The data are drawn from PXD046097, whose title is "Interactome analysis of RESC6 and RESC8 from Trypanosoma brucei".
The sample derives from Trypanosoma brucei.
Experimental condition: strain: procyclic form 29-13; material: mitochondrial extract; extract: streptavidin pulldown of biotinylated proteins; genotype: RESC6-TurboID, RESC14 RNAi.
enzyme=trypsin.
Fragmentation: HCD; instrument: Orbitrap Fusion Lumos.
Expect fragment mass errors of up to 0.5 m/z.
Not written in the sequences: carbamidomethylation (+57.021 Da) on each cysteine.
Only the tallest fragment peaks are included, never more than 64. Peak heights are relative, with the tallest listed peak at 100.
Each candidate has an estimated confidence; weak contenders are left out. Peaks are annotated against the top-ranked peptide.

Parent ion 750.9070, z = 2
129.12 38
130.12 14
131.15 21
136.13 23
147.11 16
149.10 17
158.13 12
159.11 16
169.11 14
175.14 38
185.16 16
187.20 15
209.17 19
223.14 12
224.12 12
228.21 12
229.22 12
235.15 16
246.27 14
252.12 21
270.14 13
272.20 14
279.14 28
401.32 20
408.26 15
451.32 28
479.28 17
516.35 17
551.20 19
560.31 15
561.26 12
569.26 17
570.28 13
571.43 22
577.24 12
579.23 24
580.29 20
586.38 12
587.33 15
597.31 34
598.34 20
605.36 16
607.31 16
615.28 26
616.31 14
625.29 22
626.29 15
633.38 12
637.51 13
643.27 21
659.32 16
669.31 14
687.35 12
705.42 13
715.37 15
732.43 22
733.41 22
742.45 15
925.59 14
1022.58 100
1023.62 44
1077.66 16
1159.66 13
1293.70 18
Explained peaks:
mz,ion
175.14,y1 +R
401.32,y3 +LL
516.35,y4 +D
925.59,y7 +FFD
1022.58,y8 +P
1159.66,y9 +H
637.51,y10(2+) +N
228.21,b2 +VK
479.28,b4 +NH
158.13,y1-17
270.14,y2-18
705.42,b6-18
451.32,a4
1023.62,y8 13C
Suggested sequence: VKNHPFFDDLLR
Reliability: confident, 98%
Modified residues: none
Mass error: +7.3 ppm
Bonds covered: 7 of 11
Protein match: Uncharacterized protein (Tb10.26.0630, Q389K6)
Measured neutral mass: 1499.799 Da